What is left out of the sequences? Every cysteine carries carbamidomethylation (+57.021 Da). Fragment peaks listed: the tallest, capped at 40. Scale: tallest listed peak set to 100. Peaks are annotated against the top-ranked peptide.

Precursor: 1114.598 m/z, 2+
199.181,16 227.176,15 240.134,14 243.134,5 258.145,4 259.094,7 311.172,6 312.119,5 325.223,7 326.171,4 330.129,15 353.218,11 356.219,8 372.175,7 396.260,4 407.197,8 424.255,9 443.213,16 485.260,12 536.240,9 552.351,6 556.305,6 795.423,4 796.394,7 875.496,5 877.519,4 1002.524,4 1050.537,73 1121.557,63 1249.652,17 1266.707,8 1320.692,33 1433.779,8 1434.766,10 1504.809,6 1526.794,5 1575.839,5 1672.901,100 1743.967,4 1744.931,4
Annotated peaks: a2 (199.181) | b2 (227.176) | int APA (240.134) | int IE (243.134) | y2-H2O (258.145) | int EE (259.094) | int APAA (311.172) | int EEA-H2O (312.119) | int PEV (326.171) | int EEA (330.129) | int PAAI (353.218) | b3 (356.219) | int IEE (372.175) | y3 (407.197) | int PAAIA (424.255) | int IEEA (443.213) | b4 (485.260) | y4 (536.240) | int PAAIAK (552.351) | b8 (795.423) | y6 (796.394) | y9 (1121.557) | y10 (1249.652) | y11 (1320.692) | y12 (1433.779) | y13 (1504.809) | y14 (1575.839) | y15 (1672.901)
Leading candidate: IIEEAPAAIAKPEVFIEMEK
Match probability: 99%
PTMs: none
Theoretical neutral mass: 2227.1810 Da
Bond coverage: 13 of 19
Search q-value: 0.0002
Protein match: Acetyl-CoA carboxylase isoform X1 (LOC113498903, A0A7E5W2N9)
Organism: Trichoplusia ni
Observed mass: 2227.181 Da
Residues whose order the peaks leave open: P12-V14, F15-I16, M18-K20

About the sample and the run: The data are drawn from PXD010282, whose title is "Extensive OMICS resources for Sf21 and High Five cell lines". Species listed for the study: Spodoptera frugiperda and Trichoplusia ni. Experimental condition: strain: High Five; material: cells; extract: tryptic peptides, high pH reversed-phase prefractionated; method: MaxQuant Andromeda peak list, HCD FTMS. The protease here was trypsin. The peak lists were processed by MaxQuant, which moves fragments of known charge to their 1+ m/z.